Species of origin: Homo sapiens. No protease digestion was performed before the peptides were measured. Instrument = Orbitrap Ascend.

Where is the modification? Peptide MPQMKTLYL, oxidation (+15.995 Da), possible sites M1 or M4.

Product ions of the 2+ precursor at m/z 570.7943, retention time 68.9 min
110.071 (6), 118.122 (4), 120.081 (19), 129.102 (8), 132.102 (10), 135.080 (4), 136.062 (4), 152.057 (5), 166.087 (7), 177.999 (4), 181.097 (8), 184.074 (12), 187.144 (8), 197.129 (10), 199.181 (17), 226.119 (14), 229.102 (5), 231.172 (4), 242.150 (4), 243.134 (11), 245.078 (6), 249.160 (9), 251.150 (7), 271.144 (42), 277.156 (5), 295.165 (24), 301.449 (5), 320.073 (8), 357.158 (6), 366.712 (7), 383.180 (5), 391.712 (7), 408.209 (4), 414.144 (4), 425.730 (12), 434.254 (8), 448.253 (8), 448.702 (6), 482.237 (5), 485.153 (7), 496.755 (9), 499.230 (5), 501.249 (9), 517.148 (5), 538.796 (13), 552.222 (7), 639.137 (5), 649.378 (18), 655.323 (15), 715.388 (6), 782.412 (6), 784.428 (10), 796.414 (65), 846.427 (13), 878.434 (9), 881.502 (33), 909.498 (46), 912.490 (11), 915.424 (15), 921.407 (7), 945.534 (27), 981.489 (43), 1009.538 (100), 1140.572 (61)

The modification is placed on M4, which gives MPQM[Oxidation]KTLYL. Agreement with y6 at 784.428, y7 at 912.490 and y8 at 1009.538 is found for M4 but not for M1.

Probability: 0.99
Peak labels: 1009.54 is y8, 295.17 is y2, 538.80 is precursor-CH4SO^2, 846.43 is b7, 912.49 is y7, 784.43 is y6, 132.10 is y1, 496.76 is y8-NH3^2, 501.25 is internal PQM[Oxidation]K, 357.16 is b3, 229.10 is b2, 277.16 is y2-H2O